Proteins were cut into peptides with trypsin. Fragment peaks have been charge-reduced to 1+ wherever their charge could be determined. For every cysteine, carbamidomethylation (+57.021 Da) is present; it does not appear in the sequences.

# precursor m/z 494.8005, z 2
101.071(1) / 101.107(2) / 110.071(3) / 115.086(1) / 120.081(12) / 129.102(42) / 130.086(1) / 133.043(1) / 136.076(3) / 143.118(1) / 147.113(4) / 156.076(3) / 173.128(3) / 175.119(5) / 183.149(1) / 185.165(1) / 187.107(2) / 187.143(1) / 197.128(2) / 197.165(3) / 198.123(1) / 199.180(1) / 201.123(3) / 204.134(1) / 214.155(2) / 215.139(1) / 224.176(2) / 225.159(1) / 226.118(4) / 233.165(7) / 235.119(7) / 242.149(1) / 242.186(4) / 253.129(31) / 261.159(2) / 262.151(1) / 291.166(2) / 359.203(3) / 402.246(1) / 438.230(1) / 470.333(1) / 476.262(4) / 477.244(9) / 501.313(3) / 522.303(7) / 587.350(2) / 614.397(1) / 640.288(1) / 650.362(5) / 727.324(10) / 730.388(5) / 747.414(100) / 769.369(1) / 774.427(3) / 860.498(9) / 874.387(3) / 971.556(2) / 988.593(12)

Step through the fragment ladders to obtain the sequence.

The precursor at m/z 494.8005, charge 2+, has a neutral mass of 987.586 Da.

y ladder (C-terminus first), start = water + proton (19.018):
y1 175.119: +156.101 = R
y2 262.151: +87.032 = S
y4 522.303: +260.152 = maybe F + L/I; order not shown
y5 650.362: +128.059 = Q
y6 747.414: +97.052 = P
y7 860.498: +113.084 = L/I
Last y -> MH+ (whole peptide): 128.10 = K

Sequence with mass gaps: KLPQ[gap 260.152]SR. Leu and Ile weigh the same, so both are written L.

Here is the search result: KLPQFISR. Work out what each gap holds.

FI weighs 260.152, for the gap of 260.152.
Peptide mass: 987.587 Da (calculated).

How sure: 0.99
Peak identities: y1 at 175.119, y2 at 262.151, y4 at 522.303, y5 at 650.362, y6 at 747.414, y7 at 860.498, b2 at 242.186, y6-NH3 at 730.388, b2-H2O at 224.176, b2-NH3 at 225.159, a1 at 101.107, precursor at 988.593, IS-CO internal at 173.128, PQ-CO internal at 198.123, IS internal at 201.123, PQ internal at 226.118, FI-CO internal at 233.165, FI internal at 261.159, immonium Q at 101.071, immonium F at 120.081